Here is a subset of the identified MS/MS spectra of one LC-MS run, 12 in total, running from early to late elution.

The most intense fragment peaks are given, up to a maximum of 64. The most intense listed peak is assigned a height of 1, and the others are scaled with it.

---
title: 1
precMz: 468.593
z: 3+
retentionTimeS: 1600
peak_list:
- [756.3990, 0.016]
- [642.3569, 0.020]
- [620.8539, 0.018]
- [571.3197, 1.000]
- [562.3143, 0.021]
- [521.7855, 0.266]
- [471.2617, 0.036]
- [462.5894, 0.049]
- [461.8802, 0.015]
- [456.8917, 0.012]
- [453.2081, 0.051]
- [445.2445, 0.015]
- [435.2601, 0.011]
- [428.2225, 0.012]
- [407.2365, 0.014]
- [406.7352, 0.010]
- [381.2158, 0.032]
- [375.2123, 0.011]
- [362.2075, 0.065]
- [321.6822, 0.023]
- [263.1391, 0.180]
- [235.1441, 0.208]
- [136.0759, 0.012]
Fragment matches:
136.0759 imm. Y
235.1441 a2
263.1391 b2
321.6822 y5++
362.2075 b3
381.2158 y10+++
445.2445 b4-H2O
462.5894 precursor-H2O+++
471.2617 y8++
521.7855 y9++
562.3143 y10-H2O++
571.3197 y10++
620.8539 y11++
642.3569 y5
756.3990 y6
Proposed sequence: YVVTGKNPQELR, 0.99
Monoisotopic mass: 1402.7569 Da; Intensity explained: 94%; Measured neutral mass: 1402.757 Da

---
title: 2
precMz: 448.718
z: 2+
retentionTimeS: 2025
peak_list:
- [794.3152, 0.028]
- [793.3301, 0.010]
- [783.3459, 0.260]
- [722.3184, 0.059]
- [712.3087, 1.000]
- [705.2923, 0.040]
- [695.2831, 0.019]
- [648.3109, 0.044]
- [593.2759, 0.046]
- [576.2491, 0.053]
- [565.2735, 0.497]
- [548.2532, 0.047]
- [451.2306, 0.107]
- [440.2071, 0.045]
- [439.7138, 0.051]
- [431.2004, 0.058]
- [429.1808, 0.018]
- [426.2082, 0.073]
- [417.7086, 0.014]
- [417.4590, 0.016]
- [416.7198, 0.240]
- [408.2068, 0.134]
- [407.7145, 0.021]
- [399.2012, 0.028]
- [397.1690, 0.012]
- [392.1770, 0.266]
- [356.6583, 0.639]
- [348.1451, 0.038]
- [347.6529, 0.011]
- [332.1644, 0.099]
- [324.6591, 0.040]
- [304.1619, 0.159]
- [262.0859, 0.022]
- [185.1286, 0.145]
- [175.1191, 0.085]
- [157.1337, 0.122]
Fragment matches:
157.1337 a2
175.1191 y1
185.1286 b2
262.0859 internal-M(+15.99)N
304.1619 y2
324.6591 y5-CH4SO++
332.1644 b3
347.6529 y5-H2O++
348.1451 y5-NH3++
356.6583 y5++
392.1770 y6++
416.7198 precursor-CH4SO++
429.1808 b4-NH3
439.7138 precursor-H2O++
440.2071 precursor-NH3++
451.2306 y3
565.2735 y4
576.2491 b5-NH3
593.2759 b5
648.3109 y5-CH4SO
695.2831 y5-NH3
705.2923 b6-NH3
712.3087 y5
722.3184 b6
783.3459 y6
Proposed sequence: LAM(+15.99)NFER, 0.99
Monoisotopic mass: 895.4222 Da; Intensity explained: 90%; Measured neutral mass: 895.421 Da

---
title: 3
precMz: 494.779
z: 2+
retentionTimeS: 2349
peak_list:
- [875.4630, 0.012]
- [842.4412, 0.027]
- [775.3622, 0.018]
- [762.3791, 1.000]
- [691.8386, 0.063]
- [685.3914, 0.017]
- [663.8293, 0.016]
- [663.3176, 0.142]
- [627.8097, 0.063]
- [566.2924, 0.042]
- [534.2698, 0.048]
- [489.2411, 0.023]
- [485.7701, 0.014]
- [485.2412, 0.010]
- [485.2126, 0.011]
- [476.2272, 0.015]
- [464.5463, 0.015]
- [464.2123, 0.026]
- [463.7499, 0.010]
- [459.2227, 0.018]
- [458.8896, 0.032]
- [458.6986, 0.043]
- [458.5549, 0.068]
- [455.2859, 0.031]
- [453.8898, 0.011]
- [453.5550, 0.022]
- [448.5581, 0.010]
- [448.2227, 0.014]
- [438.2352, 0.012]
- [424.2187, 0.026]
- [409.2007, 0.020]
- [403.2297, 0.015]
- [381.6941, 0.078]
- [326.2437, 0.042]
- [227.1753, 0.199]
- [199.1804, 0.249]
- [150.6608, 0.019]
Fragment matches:
199.1804 a2
227.1753 b2
326.2437 b3
381.6941 y6++
438.2352 y7++
455.2859 b4
485.7701 precursor-H2O++
534.2698 y4
663.3176 y5
762.3791 y6
842.4412 b7
875.4630 y7
Proposed sequence: LIVENC(+57.02)LK, 0.99
Monoisotopic mass: 987.5423 Da; Intensity explained: 75%; Measured neutral mass: 987.543 Da

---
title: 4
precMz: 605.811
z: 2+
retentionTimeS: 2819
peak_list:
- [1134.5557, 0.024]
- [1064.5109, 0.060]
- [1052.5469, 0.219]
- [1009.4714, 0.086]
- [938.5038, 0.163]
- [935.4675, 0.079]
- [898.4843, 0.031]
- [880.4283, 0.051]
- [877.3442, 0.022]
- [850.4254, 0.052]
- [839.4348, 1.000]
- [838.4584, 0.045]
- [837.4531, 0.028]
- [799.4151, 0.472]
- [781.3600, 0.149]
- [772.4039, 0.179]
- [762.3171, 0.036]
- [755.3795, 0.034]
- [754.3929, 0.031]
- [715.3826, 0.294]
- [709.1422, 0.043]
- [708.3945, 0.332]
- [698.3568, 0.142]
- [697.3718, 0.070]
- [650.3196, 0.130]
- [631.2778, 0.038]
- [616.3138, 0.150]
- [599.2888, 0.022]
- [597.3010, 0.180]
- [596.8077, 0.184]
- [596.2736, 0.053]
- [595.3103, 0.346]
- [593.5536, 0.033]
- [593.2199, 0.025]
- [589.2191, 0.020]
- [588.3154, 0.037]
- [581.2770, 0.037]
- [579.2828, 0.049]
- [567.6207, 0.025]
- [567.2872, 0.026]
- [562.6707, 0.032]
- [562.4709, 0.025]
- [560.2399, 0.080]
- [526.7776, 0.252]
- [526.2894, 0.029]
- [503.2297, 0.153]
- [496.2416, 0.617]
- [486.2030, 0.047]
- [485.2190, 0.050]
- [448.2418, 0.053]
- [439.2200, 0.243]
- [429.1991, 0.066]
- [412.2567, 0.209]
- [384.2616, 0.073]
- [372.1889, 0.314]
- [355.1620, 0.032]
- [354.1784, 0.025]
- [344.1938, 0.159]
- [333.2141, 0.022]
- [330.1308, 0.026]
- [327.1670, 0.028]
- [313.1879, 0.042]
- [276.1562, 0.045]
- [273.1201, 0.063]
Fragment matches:
273.1201 b3
276.1562 y2
344.1938 a4
354.1784 b4-H2O
355.1620 b4-NH3
372.1889 b4
439.2200 y3
485.2190 b5-H2O
486.2030 b5-NH3
496.2416 y4
503.2297 b5
526.7776 y9++
588.3154 a6
595.3103 y5
596.8077 precursor-H2O++
597.3010 precursor-NH3++
599.2888 b6-NH3
616.3138 b6
697.3718 b7-H2O
698.3568 b7-NH3
708.3945 y6
715.3826 b7
754.3929 b8-H2O
755.3795 b8-NH3
772.4039 b8
839.4348 y7
935.4675 b9
938.5038 y8
1052.5469 y9
1064.5109 b10
Proposed sequence: SANVMLVGYEK, 0.99
Monoisotopic mass: 1209.6064 Da; Intensity explained: 72%; Measured neutral mass: 1209.607 Da

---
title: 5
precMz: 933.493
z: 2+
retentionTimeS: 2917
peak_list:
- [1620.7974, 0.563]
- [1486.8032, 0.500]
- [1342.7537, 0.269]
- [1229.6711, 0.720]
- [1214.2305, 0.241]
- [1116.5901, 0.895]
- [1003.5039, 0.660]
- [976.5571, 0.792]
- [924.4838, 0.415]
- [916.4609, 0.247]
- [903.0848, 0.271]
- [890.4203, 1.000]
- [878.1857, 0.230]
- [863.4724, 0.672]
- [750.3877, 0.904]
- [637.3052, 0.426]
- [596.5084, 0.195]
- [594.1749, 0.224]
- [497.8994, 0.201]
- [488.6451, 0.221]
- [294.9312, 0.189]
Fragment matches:
637.3052 b8
750.3877 b9
863.4724 b10
890.4203 y9
924.4838 precursor-H2O++
976.5571 b11
1003.5039 y10
1116.5901 y11
1229.6711 y12
1342.7537 y13
1486.8032 y15
1620.7974 b18
Proposed sequence: GGAGHGSLIILGGNDVSDVK, 0.90
Monoisotopic mass: 1864.9643 Da; Intensity explained: 79%; Measured neutral mass: 1864.971 Da

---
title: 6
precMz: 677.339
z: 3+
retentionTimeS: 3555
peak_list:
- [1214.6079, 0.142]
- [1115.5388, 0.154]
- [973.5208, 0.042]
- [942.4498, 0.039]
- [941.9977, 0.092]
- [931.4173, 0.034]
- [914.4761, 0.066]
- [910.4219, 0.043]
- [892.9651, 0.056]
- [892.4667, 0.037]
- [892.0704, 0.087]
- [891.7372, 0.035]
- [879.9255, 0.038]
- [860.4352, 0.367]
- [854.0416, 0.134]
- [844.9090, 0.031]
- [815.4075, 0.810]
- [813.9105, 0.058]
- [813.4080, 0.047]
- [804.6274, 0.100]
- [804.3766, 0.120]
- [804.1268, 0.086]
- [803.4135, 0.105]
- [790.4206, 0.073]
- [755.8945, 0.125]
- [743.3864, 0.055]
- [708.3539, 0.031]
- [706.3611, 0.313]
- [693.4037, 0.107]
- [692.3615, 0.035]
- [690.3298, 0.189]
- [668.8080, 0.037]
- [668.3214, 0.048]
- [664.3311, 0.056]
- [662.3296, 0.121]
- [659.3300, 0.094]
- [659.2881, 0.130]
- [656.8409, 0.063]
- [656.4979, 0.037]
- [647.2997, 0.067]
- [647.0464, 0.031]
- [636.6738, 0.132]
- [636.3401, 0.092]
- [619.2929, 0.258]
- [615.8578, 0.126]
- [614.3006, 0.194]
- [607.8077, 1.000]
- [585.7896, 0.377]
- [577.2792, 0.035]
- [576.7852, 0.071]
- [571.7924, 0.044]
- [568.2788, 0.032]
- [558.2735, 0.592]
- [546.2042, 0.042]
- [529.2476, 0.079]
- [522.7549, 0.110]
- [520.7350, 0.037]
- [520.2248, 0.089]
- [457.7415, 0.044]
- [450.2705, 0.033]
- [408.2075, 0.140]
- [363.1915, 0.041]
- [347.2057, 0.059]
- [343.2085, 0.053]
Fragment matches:
520.2248 y4
520.7350 b9-NH3++
529.2476 b9++
576.7852 b10-H2O++
577.2792 b10-NH3++
585.7896 b10++
614.3006 b11++
619.2929 y5
662.3296 b12-NH3++
690.3298 y6
706.3611 b13++
755.8945 b14++
803.4135 y7
813.4080 b15++
813.9105 b15++ iso1
860.4352 y8
910.4219 b8
942.4498 b17++
973.5208 y9
Proposed sequence: SAVC(+57.02)HNLQFLGLAVDEEK, 0.98
Monoisotopic mass: 2028.9939 Da; Intensity explained: 32%; Measured neutral mass: 2028.995 Da

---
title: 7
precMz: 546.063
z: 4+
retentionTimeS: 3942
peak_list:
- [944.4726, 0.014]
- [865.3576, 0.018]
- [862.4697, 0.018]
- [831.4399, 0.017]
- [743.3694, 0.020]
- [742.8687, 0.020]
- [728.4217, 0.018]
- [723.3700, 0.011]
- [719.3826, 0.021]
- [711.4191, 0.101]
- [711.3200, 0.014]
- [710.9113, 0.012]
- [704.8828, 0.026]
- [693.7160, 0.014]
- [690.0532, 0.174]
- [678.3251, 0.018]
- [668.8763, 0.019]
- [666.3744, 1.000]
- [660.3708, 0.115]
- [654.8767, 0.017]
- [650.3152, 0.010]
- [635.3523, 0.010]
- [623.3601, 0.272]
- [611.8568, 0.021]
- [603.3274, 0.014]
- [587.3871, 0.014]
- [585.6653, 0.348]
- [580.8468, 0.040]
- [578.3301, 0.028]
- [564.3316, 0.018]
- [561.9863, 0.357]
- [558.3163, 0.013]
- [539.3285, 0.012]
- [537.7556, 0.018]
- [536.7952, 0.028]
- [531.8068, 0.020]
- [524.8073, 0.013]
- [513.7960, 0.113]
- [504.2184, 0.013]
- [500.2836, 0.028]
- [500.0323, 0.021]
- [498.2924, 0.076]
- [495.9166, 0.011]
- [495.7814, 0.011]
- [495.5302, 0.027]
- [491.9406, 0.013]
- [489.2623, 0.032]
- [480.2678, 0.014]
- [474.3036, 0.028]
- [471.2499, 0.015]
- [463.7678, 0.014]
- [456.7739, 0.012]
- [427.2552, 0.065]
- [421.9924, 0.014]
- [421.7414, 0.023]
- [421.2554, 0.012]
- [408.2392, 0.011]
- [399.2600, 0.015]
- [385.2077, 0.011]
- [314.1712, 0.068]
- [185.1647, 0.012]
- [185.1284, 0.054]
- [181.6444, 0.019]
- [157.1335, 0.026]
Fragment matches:
157.1335 a2
185.1284 b2
314.1712 b3
385.2077 internal-AELA
399.2600 a4
408.2392 y11+++
421.2554 y3
427.2552 b4
456.7739 y8++
480.2678 b9++
491.9406 y13+++
498.2924 b5
500.0323 y18++++
500.2836 y18++++ iso1
513.7960 y9++
558.3163 y4
561.9863 y15+++
578.3301 b11++
585.6653 y16+++
611.8568 y11++
623.3601 y17+++
635.3523 b12++
660.3708 y12-NH3++
666.3744 y18+++
668.8763 y12++
690.0532 y19+++
728.4217 y6
Proposed sequence: LAELAPLHNPVNALGIHVFR, 0.99
Monoisotopic mass: 2180.2218 Da; Intensity explained: 80%; Measured neutral mass: 2180.223 Da

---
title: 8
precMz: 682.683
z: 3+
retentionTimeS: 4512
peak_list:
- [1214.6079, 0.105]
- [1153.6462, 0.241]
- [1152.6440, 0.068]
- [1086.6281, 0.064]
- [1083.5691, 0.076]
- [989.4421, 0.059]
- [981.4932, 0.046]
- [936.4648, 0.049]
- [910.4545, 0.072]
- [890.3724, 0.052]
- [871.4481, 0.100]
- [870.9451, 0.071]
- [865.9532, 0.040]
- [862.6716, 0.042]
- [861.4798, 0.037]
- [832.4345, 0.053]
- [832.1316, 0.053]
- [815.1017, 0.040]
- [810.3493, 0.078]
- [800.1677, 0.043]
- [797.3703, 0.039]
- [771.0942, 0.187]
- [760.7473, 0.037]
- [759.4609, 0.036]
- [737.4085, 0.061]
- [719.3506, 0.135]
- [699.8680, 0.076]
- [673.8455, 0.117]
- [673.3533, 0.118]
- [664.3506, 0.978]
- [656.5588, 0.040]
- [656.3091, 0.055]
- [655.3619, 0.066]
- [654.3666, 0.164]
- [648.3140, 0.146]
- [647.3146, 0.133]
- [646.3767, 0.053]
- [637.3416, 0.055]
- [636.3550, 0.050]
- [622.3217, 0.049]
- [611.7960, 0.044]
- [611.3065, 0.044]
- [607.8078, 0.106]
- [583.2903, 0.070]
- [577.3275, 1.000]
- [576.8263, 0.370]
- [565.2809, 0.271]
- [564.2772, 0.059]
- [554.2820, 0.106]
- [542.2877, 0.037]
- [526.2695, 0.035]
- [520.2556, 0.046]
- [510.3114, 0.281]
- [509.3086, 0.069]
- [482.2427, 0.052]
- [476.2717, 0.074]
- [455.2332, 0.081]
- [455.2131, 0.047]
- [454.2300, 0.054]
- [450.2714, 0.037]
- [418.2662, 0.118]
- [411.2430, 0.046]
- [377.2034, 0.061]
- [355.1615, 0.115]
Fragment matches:
482.2427 y8++
520.2556 y4
648.3140 y5
719.3506 y6
832.4345 y7
1083.5691 b10
1214.6079 b11
Proposed sequence: VAVINTNEELMIAQDVMR, 0.90
Monoisotopic mass: 2045.0285 Da; Intensity explained: 9%; Measured neutral mass: 2045.027 Da

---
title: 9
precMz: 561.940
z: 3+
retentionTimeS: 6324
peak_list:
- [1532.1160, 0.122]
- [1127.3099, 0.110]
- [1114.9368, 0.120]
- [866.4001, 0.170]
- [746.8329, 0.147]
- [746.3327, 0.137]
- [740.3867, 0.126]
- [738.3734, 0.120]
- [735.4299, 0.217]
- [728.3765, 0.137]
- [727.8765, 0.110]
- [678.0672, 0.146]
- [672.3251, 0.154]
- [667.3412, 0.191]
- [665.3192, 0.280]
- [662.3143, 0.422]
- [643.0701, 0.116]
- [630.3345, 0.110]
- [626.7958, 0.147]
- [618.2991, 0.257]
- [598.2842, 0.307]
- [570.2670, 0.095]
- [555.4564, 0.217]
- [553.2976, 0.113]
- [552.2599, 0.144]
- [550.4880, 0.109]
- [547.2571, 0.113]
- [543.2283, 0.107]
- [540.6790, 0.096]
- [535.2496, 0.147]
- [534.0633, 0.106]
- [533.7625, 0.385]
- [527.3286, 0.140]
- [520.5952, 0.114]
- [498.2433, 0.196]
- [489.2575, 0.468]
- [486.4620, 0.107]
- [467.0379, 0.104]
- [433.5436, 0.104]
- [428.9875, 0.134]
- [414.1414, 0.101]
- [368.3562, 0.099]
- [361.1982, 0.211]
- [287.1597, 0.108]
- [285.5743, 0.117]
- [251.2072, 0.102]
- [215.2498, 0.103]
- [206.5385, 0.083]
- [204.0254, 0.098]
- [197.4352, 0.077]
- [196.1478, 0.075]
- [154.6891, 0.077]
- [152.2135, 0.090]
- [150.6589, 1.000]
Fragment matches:
361.1982 y2
489.2575 y4
618.2991 y5
667.3412 b6
727.8765 y14++
728.3765 y14++ iso1
738.3734 b7
Proposed sequence: DNPVQIAADAAEGAWR, 0.90
Monoisotopic mass: 1682.8012 Da; Intensity explained: 17%; Measured neutral mass: 1682.798 Da

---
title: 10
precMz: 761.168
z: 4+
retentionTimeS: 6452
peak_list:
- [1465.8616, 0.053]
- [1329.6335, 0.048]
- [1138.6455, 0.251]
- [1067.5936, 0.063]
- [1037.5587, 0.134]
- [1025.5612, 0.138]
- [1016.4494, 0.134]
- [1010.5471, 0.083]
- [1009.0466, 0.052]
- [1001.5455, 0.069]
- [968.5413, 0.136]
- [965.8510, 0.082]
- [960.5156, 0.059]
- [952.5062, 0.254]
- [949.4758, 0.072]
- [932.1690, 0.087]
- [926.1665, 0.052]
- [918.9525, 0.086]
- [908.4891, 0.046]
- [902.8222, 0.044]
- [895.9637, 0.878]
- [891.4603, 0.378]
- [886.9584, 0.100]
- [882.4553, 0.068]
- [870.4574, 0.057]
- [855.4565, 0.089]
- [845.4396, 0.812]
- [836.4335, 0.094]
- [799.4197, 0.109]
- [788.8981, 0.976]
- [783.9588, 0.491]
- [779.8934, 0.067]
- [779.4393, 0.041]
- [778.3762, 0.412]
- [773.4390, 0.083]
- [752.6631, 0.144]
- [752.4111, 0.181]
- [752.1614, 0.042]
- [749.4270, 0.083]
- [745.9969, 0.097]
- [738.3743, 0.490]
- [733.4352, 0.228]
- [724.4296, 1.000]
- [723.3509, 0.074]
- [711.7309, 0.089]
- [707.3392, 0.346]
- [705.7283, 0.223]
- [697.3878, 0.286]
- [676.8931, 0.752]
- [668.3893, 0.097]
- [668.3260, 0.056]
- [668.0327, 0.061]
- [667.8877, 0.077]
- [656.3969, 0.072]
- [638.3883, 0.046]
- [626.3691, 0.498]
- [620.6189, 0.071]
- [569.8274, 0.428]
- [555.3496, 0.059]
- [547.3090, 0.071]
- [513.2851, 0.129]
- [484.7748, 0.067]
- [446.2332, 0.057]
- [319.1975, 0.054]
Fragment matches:
319.1975 y3
446.2332 y8++
547.3090 y5
697.3878 b7
707.3392 y6
738.3743 y14++
778.3762 y7
779.8934 y15-H2O++
788.8981 y15++
836.4335 y16-H2O++
845.4396 y16++
855.4565 b9
886.9584 y17-H2O++
891.4603 y8
895.9637 y17++
952.5062 y18++
968.5413 b10
1009.0466 y19++
1025.5612 b11
1037.5587 y20++
1138.6455 b12
1465.8616 b15
Proposed sequence: LGLQDAVSAIGILTITPSEASIIAC(+57.02)DIATK, 0.90
Monoisotopic mass: 3040.6366 Da; Intensity explained: 49%; Measured neutral mass: 3040.643 Da

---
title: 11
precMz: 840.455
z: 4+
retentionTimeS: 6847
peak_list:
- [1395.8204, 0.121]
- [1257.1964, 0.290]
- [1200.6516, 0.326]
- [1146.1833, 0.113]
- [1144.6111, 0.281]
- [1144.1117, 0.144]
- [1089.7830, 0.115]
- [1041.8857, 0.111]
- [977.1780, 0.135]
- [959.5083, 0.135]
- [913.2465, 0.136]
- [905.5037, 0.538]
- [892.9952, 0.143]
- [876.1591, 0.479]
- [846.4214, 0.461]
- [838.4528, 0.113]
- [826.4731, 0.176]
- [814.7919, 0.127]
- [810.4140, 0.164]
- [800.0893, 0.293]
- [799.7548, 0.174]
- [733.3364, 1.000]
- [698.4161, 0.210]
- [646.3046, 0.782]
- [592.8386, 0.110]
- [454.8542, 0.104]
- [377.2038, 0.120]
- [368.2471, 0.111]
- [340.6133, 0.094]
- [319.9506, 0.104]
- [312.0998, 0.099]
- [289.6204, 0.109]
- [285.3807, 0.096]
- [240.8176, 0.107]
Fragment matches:
646.3046 y6
698.4161 b13++
733.3364 y7
826.4731 b15++
846.4214 y8
959.5083 y9
1144.1117 b21++
1144.6111 b21++ iso1
1200.6516 y12
1257.1964 b23++
1395.8204 b13
Proposed sequence: SLIVVESVAERLVQQMQTFGALLLSPADTDK, 0.90
Monoisotopic mass: 3357.7854 Da; Intensity explained: 52%; Measured neutral mass: 3357.791 Da

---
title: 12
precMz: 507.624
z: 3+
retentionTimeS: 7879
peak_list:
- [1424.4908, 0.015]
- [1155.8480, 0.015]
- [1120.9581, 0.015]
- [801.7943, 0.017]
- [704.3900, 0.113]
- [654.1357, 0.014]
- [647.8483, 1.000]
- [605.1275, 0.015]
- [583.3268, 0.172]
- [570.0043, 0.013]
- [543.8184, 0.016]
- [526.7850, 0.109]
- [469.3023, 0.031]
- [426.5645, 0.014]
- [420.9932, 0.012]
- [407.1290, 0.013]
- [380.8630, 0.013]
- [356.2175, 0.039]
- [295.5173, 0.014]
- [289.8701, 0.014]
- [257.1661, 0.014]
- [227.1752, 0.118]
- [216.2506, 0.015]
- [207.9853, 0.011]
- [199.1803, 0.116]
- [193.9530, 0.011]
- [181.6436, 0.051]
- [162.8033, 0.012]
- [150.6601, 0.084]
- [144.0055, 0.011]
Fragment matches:
199.1803 a2
227.1752 b2
356.2175 b3
469.3023 b4
526.7850 y8++
543.8184 b9++
583.3268 y9++
647.8483 y10++
704.3900 y11++
Proposed sequence: ILEIYNALRPYR, 0.90
Monoisotopic mass: 1519.8511 Da; Intensity explained: 81%; Measured neutral mass: 1519.850 Da

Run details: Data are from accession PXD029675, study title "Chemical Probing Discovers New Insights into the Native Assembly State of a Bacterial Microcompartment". Sample organism: Salmonella enterica subsp. enterica serovar Typhimurium str. LT2. Sample conditions: strain: LT2; treatment: DSSO cross-linker. The protease here was trypsin. Setup: Orbitrap Fusion Lumos, CID.